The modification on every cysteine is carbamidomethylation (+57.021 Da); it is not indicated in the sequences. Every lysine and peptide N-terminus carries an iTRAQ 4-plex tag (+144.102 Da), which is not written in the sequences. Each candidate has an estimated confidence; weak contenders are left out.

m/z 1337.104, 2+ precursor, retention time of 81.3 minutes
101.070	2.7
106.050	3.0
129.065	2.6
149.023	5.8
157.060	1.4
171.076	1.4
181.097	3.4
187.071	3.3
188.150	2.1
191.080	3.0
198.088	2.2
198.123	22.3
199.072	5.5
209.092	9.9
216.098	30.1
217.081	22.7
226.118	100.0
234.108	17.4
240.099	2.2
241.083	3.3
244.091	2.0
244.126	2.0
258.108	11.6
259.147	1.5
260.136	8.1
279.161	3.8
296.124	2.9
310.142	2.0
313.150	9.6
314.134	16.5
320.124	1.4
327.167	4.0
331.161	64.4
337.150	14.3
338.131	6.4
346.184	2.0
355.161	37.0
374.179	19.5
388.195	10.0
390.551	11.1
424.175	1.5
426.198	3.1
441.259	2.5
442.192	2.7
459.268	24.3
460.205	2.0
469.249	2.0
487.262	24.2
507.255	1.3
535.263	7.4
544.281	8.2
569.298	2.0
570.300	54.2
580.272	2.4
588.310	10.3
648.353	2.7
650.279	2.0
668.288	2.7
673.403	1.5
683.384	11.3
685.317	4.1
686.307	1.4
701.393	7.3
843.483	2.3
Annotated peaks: 101.070 = imm Q, 106.050 = y1+, 129.065 = int(AG), 187.071 = int(AD), 198.123 = int(PQ-CO), 216.098 = y2-H2O+, 217.081 = y2-NH3+, 226.118 = int(PQ), 234.108 = y2+, 240.099 = int(QE-H2O), 244.091 = int(EGG), 258.108 = int(QE), 260.136 = b1+, 313.150 = y3-H2O+, 314.134 = y3-NH3+, 331.161 = y3+, 337.150 = int(PQE-H2O), 346.184 = a2+, 355.161 = int(PQE), 374.179 = b2+, 426.198 = int(EAPQ), 442.192 = y4-H2O+, 459.268 = a3+, 460.205 = y4+, 469.249 = b3-H2O+, 487.262 = b3+, 570.300 = b4-H2O+, 580.272 = int(PQEPQ), 588.310 = b4+, 668.288 = y6-NH3+, 673.403 = a5+, 683.384 = b5-H2O+, 685.317 = y6+, 701.393 = b5+
Proposed sequence: DNLTLWTADNAGEEGGEAPQEPQS (good)
Elemental formula: C109[13C]3H169N30[15N]O45
Theoretical neutral mass: 2672.1960 Da
Explained intensity: 83%
Cleavages seen: 10 of 23
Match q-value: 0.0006
Protein match: 14-3-3 protein sigma (SFN, P31947)
Position in protein: 225-248
Order not shown by the fragments: W6-A18, P19-Q20

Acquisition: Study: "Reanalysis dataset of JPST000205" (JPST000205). Species: Homo sapiens. Sample details: strain: HCT116; material: cells; health: colorectal cancer; itraq mix: metastatic clone (116, 117) vs non-metastatic parent clone (114, 115). Digest: trypsin. Instrument = LTQ Orbitrap Velos.